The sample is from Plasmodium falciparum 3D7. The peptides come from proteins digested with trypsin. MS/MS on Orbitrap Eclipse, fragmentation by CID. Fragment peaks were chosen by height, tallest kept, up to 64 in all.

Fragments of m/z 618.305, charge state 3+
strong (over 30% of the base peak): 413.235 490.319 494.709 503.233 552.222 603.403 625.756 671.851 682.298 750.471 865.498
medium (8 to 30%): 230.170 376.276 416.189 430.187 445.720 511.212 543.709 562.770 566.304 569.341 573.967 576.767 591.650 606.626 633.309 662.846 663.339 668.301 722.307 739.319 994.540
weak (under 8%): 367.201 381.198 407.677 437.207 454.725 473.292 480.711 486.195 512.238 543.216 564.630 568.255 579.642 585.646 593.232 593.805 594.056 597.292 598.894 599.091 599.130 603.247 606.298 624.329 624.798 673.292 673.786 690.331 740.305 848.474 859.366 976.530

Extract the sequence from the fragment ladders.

The precursor's neutral mass is 1851.893 Da, given m/z 618.305 and charge 3+.

Beginning at water plus a proton (19.018), read the y ions from the C-terminus:
y1 376.276: +357.258 = K(+229.16)
y2 490.319: +114.043 = N
y3 603.403: +113.084 = L/I
y4 750.471: +147.068 = F
y5 865.498: +115.027 = D
y6 994.540: +129.042 = E
From the final y ion to the whole peptide (MH+): 858.36 = an open gap

b series, read from the N-terminus, beginning at a proton (1.007):
b ion 511.212: +510.205 = an open gap
b ion 722.307: +211.095 = a gap that fits N + P (order open)
b ion 859.366: +137.059 = H

Result: [gap 510.205][gap 211.095]HEDFLNK(tmt), incomplete where a mass is shown. Leu and Ile weigh the same, so both are written L.

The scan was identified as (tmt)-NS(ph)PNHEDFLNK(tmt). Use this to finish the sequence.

Gap 510.205 -> (tmt)-NS(ph) (510.204)
Gap 211.095 -> PN (211.096)
Calculated mass 1851.892 Da; observed 1851.893 Da.

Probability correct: 0.99
Assigned peaks: [(490.319, "y2"), (552.222, "b7 2+"), (671.851, "y9 2+"), (413.235, "b2-H3PO4"), (603.403, "y3"), (625.756, "b8 2+"), (865.498, "y5"), (750.471, "y4"), (682.298, "b9 2+"), (494.709, "b6 2+"), (503.233, "b7-H3PO4 2+"), (376.276, "y1"), (663.339, "y9-NH3 2+"), (511.212, "b2"), (430.187, "b5 2+"), (576.767, "b8-H3PO4 2+"), (445.720, "b6-H3PO4 2+"), (994.540, "y6"), (566.304, "y7 2+"), (739.319, "b10 2+"), (543.709, "b7-NH3 2+"), (633.309, "b9-H3PO4 2+"), (722.307, "b4"), (662.846, "y9-H2O 2+"), (230.170, "intact tag"), (381.198, "b5-H3PO4 2+"), (473.292, "y2-NH3"), (585.646, "prec-H3PO4 3+"), (624.329, "b4-H3PO4"), (859.366, "b5"), (976.530, "y6-H2O"), (673.786, "b9-NH3 2+"), (690.331, "b10-H3PO4 2+"), (486.195, "b6-NH3 2+"), (543.216, "b7-H2O 2+"), (848.474, "y5-NH3"), (740.305, "internal-PNHEDF"), (593.232, "internal-PNHED"), (673.292, "b9-H2O 2+")]